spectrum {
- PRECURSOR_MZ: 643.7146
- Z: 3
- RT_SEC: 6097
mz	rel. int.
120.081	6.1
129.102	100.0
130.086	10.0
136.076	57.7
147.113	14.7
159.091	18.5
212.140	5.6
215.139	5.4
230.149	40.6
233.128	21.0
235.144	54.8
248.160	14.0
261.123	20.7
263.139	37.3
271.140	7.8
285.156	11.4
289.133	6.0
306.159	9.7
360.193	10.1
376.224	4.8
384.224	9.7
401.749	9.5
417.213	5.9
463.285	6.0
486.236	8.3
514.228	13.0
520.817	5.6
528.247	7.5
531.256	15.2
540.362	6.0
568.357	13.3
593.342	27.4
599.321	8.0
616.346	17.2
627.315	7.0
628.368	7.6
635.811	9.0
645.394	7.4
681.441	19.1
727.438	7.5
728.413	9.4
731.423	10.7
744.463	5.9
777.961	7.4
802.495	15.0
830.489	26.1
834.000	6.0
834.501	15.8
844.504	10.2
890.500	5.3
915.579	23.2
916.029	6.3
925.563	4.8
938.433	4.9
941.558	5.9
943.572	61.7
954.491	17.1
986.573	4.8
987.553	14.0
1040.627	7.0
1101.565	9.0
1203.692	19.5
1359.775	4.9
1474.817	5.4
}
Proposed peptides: no peptide assigned
Observed mass: 1928.122 Da

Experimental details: Protein digestion was performed with trypsin. For these measurements the instrument was Orbitrap Exploris 480 and fragmentation was done by HCD.